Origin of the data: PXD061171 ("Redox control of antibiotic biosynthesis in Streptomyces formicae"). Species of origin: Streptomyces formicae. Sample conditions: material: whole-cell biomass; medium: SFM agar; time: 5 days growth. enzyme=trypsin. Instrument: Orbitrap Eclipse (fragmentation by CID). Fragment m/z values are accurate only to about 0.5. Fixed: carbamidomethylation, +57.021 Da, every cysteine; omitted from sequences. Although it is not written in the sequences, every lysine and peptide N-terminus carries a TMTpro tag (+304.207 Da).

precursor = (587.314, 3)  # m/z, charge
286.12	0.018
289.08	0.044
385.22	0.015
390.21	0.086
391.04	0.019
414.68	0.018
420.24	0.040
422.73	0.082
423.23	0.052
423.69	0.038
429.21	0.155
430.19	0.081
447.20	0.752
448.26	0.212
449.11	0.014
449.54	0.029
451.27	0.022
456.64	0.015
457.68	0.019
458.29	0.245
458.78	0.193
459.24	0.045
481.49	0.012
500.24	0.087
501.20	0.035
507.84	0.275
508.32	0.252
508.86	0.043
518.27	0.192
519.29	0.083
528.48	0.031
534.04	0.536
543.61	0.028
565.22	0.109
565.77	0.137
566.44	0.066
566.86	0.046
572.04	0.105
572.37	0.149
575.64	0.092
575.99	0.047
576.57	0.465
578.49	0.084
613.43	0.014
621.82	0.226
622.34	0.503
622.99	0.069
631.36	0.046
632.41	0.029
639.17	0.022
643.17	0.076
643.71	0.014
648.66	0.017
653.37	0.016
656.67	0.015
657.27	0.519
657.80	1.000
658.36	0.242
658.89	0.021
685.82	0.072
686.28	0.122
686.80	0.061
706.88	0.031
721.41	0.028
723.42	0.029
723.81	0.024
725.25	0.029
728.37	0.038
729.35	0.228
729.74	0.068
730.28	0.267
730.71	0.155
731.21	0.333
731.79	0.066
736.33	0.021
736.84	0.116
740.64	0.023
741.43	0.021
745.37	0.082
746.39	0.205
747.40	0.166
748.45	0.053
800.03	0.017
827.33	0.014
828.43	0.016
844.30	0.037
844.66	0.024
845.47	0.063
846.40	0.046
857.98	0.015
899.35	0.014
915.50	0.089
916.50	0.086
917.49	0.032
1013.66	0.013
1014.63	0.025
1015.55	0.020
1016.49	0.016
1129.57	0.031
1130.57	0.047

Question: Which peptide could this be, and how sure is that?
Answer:
- GYGYVAVDLAGTNR - 99%

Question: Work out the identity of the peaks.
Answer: 657.80 is b10++, 447.20 is y4, 507.84 is b7++, 729.35 is y7-NH3, 621.82 is b9++, 448.26 is y4 isotope, 746.39 is y7, 458.78 is y9++, 518.27 is y5, 429.21 is y4-H2O, 565.77 is b8++, 686.28 is b11++, 736.84 is b12++, 915.50 is b6, 500.24 is y5-H2O, 390.21 is y3, 519.29 is y5 isotope, 745.37 is b4, 845.47 is y8, 423.23 is y8++, 631.36 is y6, 289.08 is y2, 1129.57 is b8, 1014.63 is b7, 391.04 is y3 isotope

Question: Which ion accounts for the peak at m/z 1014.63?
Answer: That's b7 at m/z 1014.63, in other words the first 7 residues (GYGYVAV), charge 1+.